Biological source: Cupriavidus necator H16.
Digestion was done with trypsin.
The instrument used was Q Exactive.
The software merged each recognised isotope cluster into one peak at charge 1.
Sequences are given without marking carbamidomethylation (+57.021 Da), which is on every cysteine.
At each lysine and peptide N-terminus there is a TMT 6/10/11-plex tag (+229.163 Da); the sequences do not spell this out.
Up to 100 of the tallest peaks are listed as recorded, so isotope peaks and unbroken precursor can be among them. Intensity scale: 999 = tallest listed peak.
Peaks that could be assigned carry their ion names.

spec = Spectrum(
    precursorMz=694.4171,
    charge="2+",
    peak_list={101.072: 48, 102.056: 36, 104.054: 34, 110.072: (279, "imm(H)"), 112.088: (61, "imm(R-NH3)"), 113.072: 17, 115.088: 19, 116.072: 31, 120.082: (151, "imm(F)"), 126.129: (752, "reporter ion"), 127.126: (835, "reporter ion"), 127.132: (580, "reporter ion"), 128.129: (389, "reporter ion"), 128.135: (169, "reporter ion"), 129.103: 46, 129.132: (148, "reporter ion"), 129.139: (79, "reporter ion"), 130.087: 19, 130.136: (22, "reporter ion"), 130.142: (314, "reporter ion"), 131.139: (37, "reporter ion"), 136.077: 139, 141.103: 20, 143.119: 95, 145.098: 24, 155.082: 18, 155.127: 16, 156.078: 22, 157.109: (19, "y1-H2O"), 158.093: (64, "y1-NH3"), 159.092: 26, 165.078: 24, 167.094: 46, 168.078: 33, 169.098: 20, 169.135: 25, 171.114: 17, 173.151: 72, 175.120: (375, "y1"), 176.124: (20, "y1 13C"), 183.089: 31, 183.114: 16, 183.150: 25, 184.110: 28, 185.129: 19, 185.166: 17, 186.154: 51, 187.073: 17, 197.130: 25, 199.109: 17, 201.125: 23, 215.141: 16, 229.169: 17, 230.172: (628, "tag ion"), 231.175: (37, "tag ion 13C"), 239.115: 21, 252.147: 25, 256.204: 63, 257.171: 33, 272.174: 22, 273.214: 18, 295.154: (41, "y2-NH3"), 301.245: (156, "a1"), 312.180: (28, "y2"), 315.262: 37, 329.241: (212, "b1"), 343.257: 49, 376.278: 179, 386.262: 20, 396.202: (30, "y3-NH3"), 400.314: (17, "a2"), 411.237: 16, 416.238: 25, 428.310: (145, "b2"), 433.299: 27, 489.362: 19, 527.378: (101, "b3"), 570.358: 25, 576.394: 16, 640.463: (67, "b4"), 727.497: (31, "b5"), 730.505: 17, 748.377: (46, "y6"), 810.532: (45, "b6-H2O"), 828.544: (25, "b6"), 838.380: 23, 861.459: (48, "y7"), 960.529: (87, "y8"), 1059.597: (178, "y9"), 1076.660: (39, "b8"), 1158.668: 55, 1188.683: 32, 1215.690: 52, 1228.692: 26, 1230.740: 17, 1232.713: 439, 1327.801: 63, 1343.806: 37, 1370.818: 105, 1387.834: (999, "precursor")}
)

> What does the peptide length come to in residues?
Number of residues: 10.

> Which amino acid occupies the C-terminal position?
R = arginine.

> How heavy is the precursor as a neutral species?
1386.820 Da, the result of (m/z minus 1.00728) times 2.

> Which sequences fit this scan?
VVVLSTFTHR [99%]